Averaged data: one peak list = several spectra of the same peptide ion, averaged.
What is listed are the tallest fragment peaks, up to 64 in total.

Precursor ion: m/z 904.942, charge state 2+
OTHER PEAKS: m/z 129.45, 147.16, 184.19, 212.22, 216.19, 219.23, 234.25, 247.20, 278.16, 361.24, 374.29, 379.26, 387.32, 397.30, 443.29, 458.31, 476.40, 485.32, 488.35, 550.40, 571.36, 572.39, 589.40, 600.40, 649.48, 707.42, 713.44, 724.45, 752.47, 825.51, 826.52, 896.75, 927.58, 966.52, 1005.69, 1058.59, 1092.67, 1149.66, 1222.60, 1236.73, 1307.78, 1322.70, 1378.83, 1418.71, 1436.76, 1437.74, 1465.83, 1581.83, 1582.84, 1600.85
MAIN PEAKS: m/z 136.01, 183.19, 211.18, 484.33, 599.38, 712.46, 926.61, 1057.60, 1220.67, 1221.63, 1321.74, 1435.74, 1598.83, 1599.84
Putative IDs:
1. PIYNTYMTLLDSYSK [very strong]
Elemental formula: C83H125N17O26S; Explained intensity: 78%; Residues the ladder does not order: P1-I2
Peak annotations: 147.16 (y1); 234.25 (y2); 397.30 (y3); 484.33 (y4); 599.38 (y5); 712.46 (y6); 825.51 (y7); 926.61 (y8); 1057.60 (y9); 1220.67 (y10); 1321.74 (y11); 1435.74 (y12); 1598.83 (y13); 211.18 (b2); 374.29 (b3); 488.35 (b4); 589.40 (b5); 752.47 (b6); 216.19 (y2-H2O); 379.26 (y3-H2O); 1418.71 (y12-NH3); 1581.83 (y13-NH3); 571.36 (b5-H2O); 966.52 (b8-H2O); 1307.78 (b11-H2O); 183.19 (a2); 724.45 (a6); 136.01 (imm Y); 485.32 (y4 isotope); 600.40 (y5 isotope); 713.44 (y6 isotope); 826.52 (y7 isotope); 927.58 (y8 isotope); 1058.59 (y9 isotope); 1221.63 (y10 isotope); 1322.70 (y11 isotope); 1436.76 (y12 isotope); 1582.84 (y13-NH3 isotope); 1599.84 (y13 isotope)

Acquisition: Biological source: Zea mays. Precursor fragmentation: HCD. Fragment m/z values are accurate only to about 0.5.